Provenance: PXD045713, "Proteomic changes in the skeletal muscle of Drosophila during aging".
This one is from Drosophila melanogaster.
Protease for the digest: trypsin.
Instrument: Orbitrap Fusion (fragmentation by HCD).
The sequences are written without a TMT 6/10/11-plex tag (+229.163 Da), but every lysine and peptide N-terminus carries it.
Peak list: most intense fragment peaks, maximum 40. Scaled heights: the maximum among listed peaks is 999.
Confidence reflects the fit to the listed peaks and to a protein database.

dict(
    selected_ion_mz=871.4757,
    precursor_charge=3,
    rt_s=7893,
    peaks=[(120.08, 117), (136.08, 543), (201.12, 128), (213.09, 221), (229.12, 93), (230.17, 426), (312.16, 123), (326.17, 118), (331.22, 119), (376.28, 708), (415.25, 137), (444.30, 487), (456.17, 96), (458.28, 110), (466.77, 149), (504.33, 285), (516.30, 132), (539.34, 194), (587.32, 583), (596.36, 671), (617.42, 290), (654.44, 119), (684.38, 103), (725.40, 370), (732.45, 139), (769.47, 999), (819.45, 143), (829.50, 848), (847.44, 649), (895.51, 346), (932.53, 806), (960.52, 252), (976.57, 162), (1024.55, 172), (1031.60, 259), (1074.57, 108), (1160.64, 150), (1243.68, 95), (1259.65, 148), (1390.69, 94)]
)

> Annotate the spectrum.
376.28 y(1) +K | 539.34 y(2) +Y | 596.36 y(3) +G | 725.40 y(4) +E | 895.51 y(6) +GL | 1024.55 y(7) +E | 331.22 b(1) +T | 444.30 b(2) +I | 654.44 b(4) +PL | 769.47 b(5) +D | 932.53 b(6) +Y | 1031.60 b(7) +V | 1160.64 b(8) +E | 1243.68 b(9)-18 | 201.12 TV internal | 229.12 LD internal | 326.17 PLD internal | 136.08 Y immonium | 230.17 cleaved tag

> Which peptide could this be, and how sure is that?
TIPLDYVETVDIEGLEGYK, 0.99

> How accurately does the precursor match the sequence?
Calc. m/z 871.4752, error +0.5 ppm.

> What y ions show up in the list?
y1, y2, y3, y4, y6 and y7.

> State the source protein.
RH25769p (santa-maria-RA, C9QPI3), residues 294 to 312 (shared; other genes: 1).